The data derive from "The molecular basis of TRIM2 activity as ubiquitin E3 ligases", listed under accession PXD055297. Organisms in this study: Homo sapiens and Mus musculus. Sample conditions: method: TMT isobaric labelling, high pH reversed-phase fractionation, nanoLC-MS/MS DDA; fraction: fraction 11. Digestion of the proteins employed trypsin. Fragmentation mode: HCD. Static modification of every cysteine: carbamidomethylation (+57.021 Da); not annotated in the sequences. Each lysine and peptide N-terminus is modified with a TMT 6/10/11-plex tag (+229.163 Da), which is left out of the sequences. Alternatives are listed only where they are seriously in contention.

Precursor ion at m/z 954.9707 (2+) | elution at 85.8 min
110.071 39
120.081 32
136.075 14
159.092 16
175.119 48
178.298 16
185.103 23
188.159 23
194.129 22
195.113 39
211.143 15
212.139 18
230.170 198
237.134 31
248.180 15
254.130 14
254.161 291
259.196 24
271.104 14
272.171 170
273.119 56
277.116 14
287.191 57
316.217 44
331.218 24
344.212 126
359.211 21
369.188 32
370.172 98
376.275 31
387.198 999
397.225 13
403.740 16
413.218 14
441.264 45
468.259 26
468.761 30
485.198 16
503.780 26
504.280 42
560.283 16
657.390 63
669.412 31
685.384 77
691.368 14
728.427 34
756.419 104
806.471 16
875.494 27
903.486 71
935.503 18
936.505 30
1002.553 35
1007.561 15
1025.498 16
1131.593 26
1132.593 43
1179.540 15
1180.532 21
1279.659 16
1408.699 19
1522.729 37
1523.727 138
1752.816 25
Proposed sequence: GGPPFAFVEFEDPRD
Confidence: almost certain
Also possible: -
Chemical formula: C86[13C]4H126N19[15N]O26 | Calculated mass: 1907.9257 Da | Mass error: +0.6 ppm | Cleavages seen: 9 of 14 | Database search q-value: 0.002 | Order not fixed by the main ion series: P4-F5, F10-D12, P13-D15
Fragment annotation: 387.20 = y3+, 287.19 = b1+, 344.21 = b2+, 441.26 = b3+, 685.38 = b5+, 756.42 = b6+, 903.49 = b7+, 1002.55 = b8+, 1131.59 = b9+, 1522.73 = b12+, 273.12 = y2-NH3+, 369.19 = y3-H2O+, 370.17 = y3-NH3+, 485.20 = y4-NH3+, 259.20 = a1+, 316.22 = a2+, 657.39 = a5+, 728.43 = a6+, 875.49 = a7+, 195.11 = internal-PP, 254.16 = internal-PR, 277.12 = internal-EF, 413.22 = internal-PPFA, 560.28 = internal-PPFAF, 120.08 = imm F, 230.17 = cleaved tag